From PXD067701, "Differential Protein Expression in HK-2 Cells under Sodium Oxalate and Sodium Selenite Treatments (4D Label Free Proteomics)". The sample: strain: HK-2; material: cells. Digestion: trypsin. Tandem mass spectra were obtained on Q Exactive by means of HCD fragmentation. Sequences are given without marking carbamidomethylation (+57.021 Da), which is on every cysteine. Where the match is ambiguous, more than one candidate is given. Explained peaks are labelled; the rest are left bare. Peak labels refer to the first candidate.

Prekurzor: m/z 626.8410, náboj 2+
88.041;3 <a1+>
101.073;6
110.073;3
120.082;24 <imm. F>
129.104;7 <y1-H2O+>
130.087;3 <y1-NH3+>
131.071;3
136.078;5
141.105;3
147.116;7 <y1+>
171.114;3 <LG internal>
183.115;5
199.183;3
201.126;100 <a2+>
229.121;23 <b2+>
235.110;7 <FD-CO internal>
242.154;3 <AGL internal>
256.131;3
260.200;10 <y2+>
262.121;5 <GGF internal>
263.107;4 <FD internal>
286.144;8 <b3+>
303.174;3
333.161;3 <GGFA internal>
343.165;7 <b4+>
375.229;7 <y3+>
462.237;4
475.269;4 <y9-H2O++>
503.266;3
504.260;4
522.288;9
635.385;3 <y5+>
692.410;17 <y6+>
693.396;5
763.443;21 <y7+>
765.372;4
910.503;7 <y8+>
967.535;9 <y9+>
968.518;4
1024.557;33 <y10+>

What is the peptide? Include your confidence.
DLGGFAGLFDLK, probability 99%

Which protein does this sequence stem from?
Trifunctional purine biosynthetic protein adenosine-3 (GART, P22102), residues 469 to 480.

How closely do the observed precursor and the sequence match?
We calculate m/z 626.8322, so the error is +14.0 ppm.